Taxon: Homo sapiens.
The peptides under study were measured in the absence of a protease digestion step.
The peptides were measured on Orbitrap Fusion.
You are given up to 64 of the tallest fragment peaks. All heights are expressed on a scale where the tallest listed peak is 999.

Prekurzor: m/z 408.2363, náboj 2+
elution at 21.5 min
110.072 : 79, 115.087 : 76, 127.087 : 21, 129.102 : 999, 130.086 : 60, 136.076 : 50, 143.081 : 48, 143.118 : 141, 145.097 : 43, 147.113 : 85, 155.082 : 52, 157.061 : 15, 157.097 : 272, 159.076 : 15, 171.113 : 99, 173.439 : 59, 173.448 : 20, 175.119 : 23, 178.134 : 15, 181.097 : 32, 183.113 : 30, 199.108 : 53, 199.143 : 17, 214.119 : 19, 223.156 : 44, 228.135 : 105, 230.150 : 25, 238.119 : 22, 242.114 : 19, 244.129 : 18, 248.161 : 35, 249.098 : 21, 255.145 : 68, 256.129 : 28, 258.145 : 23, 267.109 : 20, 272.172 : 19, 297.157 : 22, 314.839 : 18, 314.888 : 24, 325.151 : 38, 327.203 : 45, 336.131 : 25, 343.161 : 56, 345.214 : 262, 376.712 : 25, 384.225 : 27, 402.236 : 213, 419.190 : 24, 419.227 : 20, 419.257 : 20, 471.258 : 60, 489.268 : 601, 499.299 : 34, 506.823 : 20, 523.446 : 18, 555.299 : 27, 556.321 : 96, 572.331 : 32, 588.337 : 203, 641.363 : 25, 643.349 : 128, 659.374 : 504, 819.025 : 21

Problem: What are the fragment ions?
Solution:
m/z 147.113: y1 +K
m/z 248.161: y2 +T
m/z 345.214: y3 +P
m/z 402.236: y4 +G
m/z 489.268: y5 +S
m/z 588.337: y6 +V
m/z 659.374: y7 +A
m/z 157.097: b2 +GV
m/z 228.135: b3 +A
m/z 327.203: b4 +V
m/z 471.258: b6 +SG
m/z 130.086: y1-NH3
m/z 230.150: y2-H2O
m/z 384.225: y4-H2O
m/z 641.363: y7-H2O
m/z 129.102: a2
m/z 127.087: int(GP-CO)
m/z 143.118: int(VA-CO)
m/z 155.082: int(GP)
m/z 171.113: int(VA)
m/z 181.097: int(PT-H2O)
m/z 199.108: int(PT)
m/z 238.119: int(GPT-H2O)
m/z 242.114: int(SGP)
m/z 244.129: int(VSG)
m/z 256.129: int(GPT)
m/z 258.145: int(AVS)
m/z 343.161: int(SGPT)

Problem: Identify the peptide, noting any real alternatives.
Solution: GVAVSGPTK
Probability: 0.99